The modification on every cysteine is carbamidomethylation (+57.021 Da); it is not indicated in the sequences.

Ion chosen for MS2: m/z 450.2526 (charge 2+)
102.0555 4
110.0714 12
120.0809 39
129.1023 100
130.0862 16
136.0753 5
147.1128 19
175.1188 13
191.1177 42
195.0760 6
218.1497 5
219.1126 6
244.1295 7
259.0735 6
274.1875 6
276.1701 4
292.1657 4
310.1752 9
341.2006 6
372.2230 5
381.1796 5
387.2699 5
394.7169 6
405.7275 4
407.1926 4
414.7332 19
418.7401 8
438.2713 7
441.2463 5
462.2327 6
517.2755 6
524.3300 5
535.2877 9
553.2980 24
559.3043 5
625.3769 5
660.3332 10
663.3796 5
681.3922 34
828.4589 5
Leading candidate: (+27.99)-SKKYFAK
ID confidence: 0.75
Not ruled out: SK(+27.99)KYFAK (confidence 0.05); S(+27.99)KKYFAK (confidence 0.05)
Source protein: Utrophin (Utrn, E9Q6R7) | Measured neutral mass: 898.491 Da
Peak labels, assuming the first: 129.1023 is y1-H2O, 120.0809 is immonium F, 147.1128 is y1, 130.0862 is y1-NH3, 535.2877 is b4, 244.1295 is b2, 517.2755 is b4-H2O, 136.0753 is immonium Y, 441.2463 is precursor-H2O²⁺, 372.2230 is b3, 218.1497 is y2

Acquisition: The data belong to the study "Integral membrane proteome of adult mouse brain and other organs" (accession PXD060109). Source organism: Mus musculus. Recorded for this sample: genotype: wild type; material: kidney; extract: integral membrane fraction (carbonate-extracted); time: adult. The protease used was trypsin.